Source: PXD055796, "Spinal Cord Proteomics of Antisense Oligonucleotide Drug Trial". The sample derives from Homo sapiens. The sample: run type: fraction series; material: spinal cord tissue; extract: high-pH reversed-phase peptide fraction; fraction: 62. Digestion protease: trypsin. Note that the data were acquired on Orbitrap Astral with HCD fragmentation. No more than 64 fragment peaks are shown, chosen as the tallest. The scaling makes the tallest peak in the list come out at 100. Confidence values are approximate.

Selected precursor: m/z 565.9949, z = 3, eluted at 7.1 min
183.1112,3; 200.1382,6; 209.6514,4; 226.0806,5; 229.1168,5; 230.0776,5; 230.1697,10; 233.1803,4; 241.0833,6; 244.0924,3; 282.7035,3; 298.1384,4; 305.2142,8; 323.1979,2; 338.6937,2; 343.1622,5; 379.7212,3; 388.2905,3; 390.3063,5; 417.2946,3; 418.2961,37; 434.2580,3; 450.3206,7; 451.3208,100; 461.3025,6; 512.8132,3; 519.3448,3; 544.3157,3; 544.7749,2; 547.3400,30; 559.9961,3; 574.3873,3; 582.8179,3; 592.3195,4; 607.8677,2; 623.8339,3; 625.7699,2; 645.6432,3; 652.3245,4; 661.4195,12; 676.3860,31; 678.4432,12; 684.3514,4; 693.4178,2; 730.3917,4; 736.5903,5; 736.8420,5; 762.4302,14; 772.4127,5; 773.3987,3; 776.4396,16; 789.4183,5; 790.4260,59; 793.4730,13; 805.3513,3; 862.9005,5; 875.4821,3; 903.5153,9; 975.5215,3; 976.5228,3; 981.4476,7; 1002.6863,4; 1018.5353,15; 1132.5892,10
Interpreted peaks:
| m/z | ion |
|---|---|
| 226.0806 | internal EN-H2O |
| 229.1168 | internal ID |
| 230.0776 | internal DN |
| 244.0924 | internal EN |
| 282.7035 | y2 2+ |
| 305.2142 | cleaved tag |
| 343.1622 | internal NID |
| 390.3063 | a1 |
| 418.2961 | b1 |
| 451.3208 | y1 |
| 519.3448 | a2 |
| 547.3400 | b2 |
| 559.9961 | precursor-H2O 3+ |
| 661.4195 | y3-NH3 |
| 676.3860 | b3 |
| 678.4432 | y3 |
| 762.4302 | a4 |
| 772.4127 | b4-H2O |
| 773.3987 | b4-NH3 |
| 776.4396 | y4-NH3 |
| 790.4260 | b4 |
| 793.4730 | y4 |
| 903.5153 | b5 |
| 1018.5353 | b6 |
| 1132.5892 | b7 |
Best match: (tmtpro)-LEENIDNIK(tmtpro) (0.99)
Elemental formula: C62[13C]14H128N14[15N]4O24; Monoisotopic mass: 1694.9700 Da; Bond coverage: 8 of 8; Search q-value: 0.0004; Source protein: DNA repair protein RAD50 (RAD50, Q92878); Location: 1060-1068; Species: Homo sapiens; Precursor neutral mass: 1694.963 Da